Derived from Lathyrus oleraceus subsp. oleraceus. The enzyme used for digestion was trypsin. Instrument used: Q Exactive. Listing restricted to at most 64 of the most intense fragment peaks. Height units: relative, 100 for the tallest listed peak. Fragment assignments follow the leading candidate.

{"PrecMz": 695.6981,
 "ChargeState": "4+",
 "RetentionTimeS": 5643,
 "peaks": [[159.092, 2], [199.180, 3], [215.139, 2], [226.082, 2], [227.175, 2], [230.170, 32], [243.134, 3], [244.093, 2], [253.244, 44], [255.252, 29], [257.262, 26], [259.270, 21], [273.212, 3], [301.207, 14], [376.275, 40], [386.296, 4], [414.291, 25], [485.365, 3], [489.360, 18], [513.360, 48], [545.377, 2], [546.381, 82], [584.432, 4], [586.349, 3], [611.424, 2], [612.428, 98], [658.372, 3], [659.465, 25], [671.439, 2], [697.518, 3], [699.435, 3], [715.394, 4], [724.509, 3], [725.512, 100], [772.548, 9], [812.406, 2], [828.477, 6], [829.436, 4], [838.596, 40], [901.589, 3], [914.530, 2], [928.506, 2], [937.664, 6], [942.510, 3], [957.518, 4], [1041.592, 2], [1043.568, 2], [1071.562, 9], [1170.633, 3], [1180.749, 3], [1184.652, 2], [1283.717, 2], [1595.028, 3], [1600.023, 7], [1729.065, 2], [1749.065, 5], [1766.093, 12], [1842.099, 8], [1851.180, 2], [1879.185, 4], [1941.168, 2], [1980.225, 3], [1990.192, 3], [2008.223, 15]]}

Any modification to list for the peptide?
Yes, this peptide has a TMT 6/10/11-plex tag on the N-terminus, a TMT 6/10/11-plex tag on K11 and a TMT 6/10/11-plex tag on K20.

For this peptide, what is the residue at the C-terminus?
K, that is, lysine.

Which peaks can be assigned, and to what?
y1 +K(+229.16) (376.275), y2 +L (489.360), y3 +G (546.381), y4 +L (659.465), y5 +L (772.548), y6 +E (901.589), y11 (1600.023), y12 +E (1729.065), b1 +(+229.16)-A (301.207), b2 +I (414.291), b3 +V (513.360), b4 +V (612.428), b5 +L (725.512), b6 +L (838.596), b7 +V (937.664), b9 +NE (1180.749), b11 +GK(+229.16) (1595.028), b13 +GN (1766.093), b14 +L (1879.185), b15 +E (2008.223), b13-17 (1749.065), b15-18 (1990.192), a1 (273.212), a2 (386.296), a3 (485.365), a4 (584.432), a5 (697.518), a14 (1851.180), a15 (1980.225), internal LL-28 (199.180), internal LE-28 (215.139), internal NE-18 (226.082), internal LL (227.175), internal LE (243.134), internal NE (244.093), internal GK(+229.16)GN (586.349), internal NEGK(+229.16) (658.372), whole tag (230.170)

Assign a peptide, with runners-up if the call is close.
(+229.16)-AIVVLLVNEGK(+229.16)GNLELLGLK(+229.16)
Chance of being right: 99%

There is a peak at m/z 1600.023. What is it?
m/z 1600.023 is assigned as y11, that is, the last 11 residues (GKGNLELLGLK), charge 1+.

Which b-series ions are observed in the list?
b1, b2, b3, b4, b5, b6, b7, b9, b11, b13, b14 and b15.

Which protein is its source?
Convicilin (CVCA, P13915, Pisum sativum), residues 424 to 443; the same sequence is also encoded elsewhere (other genes: 3).

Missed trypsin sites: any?
The count is 1, after K11.